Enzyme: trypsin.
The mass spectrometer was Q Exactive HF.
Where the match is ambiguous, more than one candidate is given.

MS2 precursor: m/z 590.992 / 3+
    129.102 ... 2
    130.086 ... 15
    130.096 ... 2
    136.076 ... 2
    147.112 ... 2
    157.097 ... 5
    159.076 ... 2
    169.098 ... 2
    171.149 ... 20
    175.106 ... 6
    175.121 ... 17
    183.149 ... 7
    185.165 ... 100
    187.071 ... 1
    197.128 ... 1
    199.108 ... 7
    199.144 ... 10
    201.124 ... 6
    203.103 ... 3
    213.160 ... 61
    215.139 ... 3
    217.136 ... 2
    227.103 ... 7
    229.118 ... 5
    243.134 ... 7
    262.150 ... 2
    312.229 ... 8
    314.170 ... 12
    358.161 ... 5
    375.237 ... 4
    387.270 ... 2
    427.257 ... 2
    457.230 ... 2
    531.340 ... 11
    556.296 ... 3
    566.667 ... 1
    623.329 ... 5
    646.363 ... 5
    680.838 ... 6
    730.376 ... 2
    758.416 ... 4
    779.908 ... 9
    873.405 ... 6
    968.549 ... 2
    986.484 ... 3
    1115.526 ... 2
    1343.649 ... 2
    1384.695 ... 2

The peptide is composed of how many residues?
15 residues.

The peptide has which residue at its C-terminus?
R = arginine.

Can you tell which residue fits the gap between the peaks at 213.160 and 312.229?
The gap equals 99.069 and corresponds to valine (V), which has a residue mass of 99.068.

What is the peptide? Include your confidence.
  LVVVDLEIEDDRISR [near certain]

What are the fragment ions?
y1 at 175.121, y2 at 262.150, y3 at 375.237, y4 at 531.340, y5 at 646.363, y10(2+) at 623.329, y11(2+) at 680.838, y12(2+) at 730.376, y13(2+) at 779.908, b2 at 213.160, b3 at 312.229, y7-NH3 at 873.405, y8-NH3 at 986.484, y9-NH3 at 1115.526, y11-NH3 at 1343.649, a2 at 185.165, internal-VV-CO at 171.149, internal-VV at 199.144, internal-IS at 201.124, internal-LE-CO at 215.139, internal-DL at 229.118, internal-LE at 243.134, internal-VVD at 314.170, internal-DLE at 358.161, internal-VVDL at 427.257, internal-VDLE at 457.230

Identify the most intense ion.
m/z 185.165: a2, the first 2 residues (LV), charge 1+, minus CO.

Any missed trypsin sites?
The enzyme failed to cut after R12, giving a count of 1.